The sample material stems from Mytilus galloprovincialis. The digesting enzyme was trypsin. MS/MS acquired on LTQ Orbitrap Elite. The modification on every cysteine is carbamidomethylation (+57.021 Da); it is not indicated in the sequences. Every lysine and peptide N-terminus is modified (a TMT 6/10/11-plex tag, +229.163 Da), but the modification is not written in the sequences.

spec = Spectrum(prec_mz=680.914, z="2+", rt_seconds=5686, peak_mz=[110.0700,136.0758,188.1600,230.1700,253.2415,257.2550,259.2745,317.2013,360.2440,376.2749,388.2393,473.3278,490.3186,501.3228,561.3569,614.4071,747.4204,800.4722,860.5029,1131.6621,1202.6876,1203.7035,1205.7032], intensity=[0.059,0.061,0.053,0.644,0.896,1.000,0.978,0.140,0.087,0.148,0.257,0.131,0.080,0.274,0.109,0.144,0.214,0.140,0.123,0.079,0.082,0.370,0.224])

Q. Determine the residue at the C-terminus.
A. K (lysine).

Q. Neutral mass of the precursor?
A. Evaluating 2 × (m/z − 1.00728) gives 1359.813 Da.

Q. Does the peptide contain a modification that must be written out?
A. No, none to report.

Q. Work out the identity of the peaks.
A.
* 376.2749 = y1
* 490.3186 = y2
* 561.3569 = y3
* 747.4204 = y5
* 860.5029 = y6
* 317.2013 = b1
* 388.2393 = b2
* 501.3228 = b3
* 614.4071 = b4
* 800.4722 = b6
* 360.2440 = a2
* 473.3278 = a3
* 230.1700 = cleaved tag

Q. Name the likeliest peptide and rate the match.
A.
1. SALLGEANK: 99%

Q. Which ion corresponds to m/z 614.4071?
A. m/z 614.4071 is b4: the first 4 residues (SALL), charge 1+.

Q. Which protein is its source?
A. Long-chain-acyl-CoA dehydrogenase (MGAL_10B011038, A0A8B6FHR5), residues 337 to 345.